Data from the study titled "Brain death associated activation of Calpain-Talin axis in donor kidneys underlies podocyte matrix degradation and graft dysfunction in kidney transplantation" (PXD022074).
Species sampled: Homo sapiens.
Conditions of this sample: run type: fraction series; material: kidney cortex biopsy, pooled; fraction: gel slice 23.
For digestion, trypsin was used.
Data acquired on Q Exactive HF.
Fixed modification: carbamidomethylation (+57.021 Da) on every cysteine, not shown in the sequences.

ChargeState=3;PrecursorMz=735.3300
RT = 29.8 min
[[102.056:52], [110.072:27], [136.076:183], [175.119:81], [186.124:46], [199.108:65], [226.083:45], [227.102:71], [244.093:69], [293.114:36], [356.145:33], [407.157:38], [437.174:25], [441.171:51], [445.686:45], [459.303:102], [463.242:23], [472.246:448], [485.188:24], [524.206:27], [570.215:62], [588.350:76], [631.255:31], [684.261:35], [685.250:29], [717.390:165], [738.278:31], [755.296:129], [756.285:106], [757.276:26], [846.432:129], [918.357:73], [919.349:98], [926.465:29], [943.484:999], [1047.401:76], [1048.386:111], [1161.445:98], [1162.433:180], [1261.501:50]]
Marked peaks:
- y1 +R, 175.119
- y4 +GKV, 459.303
- y5 +E, 588.350
- y6 +E, 717.390
- y7 +E, 846.432
- y8 +P, 943.484
- y8²⁺, 472.246
- b4, 441.171
- b5 +E, 570.215
- b6 +N, 684.261
- b7 +A, 755.296
- b8 +Y, 918.357
- b9 +E, 1047.401
- b9²⁺, 524.206
- b10 +N(+0.98), 1162.433
- b11 +V, 1261.501
- b11²⁺, 631.255
- y8-NH3, 926.465
- y8-H2O²⁺, 463.242
- b7-NH3, 738.278
- int. GK, 186.124
- int. PE-CO, 199.108
- int. EN-H2O, 226.083
- int. PE, 227.102
- int. EN, 244.093
- int. YE, 293.114
- int. PEE, 356.145
- int. PEEE, 485.188
- immonium E, 102.056
- immonium H, 110.072
- immonium Y, 136.076
Candidate: SSEHENAYEN(+0.98)VPEEEGKVR (probable, 90%)
Modifications: deamidation on N10 | Elemental formula: C91H138N26O38 | Error: +0.7 ppm | Explained intensity: 86% | Backbone bonds with an ion: 13 of 18 | Source protein: PDZK1-interacting protein 1 (PDZK1IP1, Q13113) | Location: 92-110 | Precursor neutral mass: 2202.968 Da | Residues whose order the peaks leave open: S1-H4, G16-V18